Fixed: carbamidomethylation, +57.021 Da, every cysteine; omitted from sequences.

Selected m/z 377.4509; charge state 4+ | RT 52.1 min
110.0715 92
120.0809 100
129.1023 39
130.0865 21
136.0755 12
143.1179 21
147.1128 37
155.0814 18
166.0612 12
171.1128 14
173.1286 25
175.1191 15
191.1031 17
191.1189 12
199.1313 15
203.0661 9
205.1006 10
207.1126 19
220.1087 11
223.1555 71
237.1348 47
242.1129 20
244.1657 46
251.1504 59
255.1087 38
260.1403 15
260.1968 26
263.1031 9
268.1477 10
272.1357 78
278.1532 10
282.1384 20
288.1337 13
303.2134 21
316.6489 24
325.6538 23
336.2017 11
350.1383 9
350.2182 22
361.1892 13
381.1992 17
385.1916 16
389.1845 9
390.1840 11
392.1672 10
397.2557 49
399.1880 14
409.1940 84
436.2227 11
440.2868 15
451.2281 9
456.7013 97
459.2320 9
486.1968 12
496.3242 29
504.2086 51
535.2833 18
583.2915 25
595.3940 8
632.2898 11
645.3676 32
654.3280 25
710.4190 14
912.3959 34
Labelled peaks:
147.1128  y1+
595.3940  y5+
710.4190  y6+
272.1357  b2+
409.1940  b3+
205.1006  b3++
282.1384  b5++
325.6538  b6++
399.1880  b7++
912.3959  b8+
456.7013  b8++
129.1023  y1-H2O+
130.0865  y1-NH3+
255.1087  b2-NH3+
392.1672  b3-NH3+
632.2898  b6-H2O+
316.6489  b6-H2O++
390.1840  b7-H2O++
381.1992  a3+
155.0814  internal-PG
237.1348  internal-VH
242.1129  internal-PGS
263.1031  internal-FD
336.2017  internal-VHV
350.2182  internal-IVH
389.1845  internal-PGSF
504.2086  internal-PGSFD
110.0715  imm H
120.0809  imm F
Plausible peptides:
* DRHPGSFDIVHVK - 0.98
Modified residues: none; Elemental formula: C67H103N21O19; Calculated monoisotopic mass: 1505.7739 Da; Error: +0.4 ppm; Explained intensity: 57%; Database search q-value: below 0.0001; Source protein: 40S ribosomal protein S4 (DPMN_049234, A0A9D4HLY9); Position in protein: 200-212; Residues the ladder does not order: D1-R2, P4-G5, I9-V12

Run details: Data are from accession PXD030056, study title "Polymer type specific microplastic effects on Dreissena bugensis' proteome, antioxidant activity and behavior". Source species: Dreissena rostriformis bugensis. The sample: material: digestive gland. Digestion protease: trypsin. Tandem mass spectra were obtained on Q Exactive HF-X.